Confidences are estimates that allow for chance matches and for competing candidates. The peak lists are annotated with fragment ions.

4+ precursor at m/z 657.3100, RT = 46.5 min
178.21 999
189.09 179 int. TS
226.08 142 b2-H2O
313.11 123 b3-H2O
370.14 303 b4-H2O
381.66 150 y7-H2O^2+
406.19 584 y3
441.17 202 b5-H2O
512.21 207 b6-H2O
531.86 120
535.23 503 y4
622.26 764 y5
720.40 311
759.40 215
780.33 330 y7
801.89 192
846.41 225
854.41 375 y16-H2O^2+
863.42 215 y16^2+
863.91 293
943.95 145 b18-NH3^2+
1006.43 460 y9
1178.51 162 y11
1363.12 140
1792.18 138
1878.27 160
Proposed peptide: ENSGAAEK[+114.0429]PVTIHATPEGTSEAC[+57.0215]R (very likely, 90%)
Modified residues: a diglycine remnant of ubiquitin on K8 and carbamidomethylation on C23; Chemical formula: C106H172N34O42S; Theoretical neutral mass: 2625.2089 Da; Error: +0.8 ppm; Share of listed intensity explained: 63%; Backbone bonds with an ion: 7 of 23; Source protein: Insulin-like growth factor 2 mRNA-binding protein 2 (IGF2BP2, Q9Y6M1); Measured neutral mass: 2625.211 Da; Order not fixed by the main ion series: E1-K8, P9-H13, A14-T15, P16-E17, G18-T19, A22-R24

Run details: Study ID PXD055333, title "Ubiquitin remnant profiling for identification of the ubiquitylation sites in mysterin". The sample analysed here came from Homo sapiens. Sample conditions: strain: HEK293T; material: cells; genotype: mysterin RING finger mutant (H4014N) overexpression; extract: K-ε-GG ubiquitin remnant peptide enrichment. The proteins had been digested by trypsin. The spectra come from Orbitrap Fusion Lumos, and fragmentation was by HCD.